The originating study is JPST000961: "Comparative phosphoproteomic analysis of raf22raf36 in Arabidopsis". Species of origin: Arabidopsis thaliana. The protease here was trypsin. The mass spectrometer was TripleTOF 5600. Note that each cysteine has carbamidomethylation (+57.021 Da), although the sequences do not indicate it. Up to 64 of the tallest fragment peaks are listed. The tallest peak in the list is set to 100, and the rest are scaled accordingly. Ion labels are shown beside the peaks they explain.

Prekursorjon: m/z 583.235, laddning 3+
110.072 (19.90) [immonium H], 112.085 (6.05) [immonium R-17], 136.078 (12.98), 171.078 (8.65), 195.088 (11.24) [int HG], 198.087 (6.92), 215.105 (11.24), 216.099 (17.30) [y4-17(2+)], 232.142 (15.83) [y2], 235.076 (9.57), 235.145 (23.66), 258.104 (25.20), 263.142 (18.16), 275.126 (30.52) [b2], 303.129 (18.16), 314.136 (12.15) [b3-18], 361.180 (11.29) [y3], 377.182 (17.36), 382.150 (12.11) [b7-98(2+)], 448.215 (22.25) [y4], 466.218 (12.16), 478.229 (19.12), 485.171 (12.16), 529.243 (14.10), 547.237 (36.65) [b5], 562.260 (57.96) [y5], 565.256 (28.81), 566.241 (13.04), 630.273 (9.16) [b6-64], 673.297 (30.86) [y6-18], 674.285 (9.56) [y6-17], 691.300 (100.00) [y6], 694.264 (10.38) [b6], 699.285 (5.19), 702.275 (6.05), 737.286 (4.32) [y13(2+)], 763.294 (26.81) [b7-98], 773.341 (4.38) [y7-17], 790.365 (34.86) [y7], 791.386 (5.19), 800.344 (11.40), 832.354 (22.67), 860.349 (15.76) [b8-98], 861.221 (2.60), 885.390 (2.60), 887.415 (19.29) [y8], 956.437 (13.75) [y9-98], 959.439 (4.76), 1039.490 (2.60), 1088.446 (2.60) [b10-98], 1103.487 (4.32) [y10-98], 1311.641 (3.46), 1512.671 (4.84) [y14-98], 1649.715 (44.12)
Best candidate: HHGSQM[Oxidation]S[Phospho]PVENSEGR
How sure: 0.99
Modifications: oxidation on M6 and phosphorylation on S7
Formula: C65H103N24O29PS
Monoisotopic mass: 1746.6781 Da
Bond coverage: 10 of 14
Residues whose order the peaks leave open: G3-Q5, G14-R15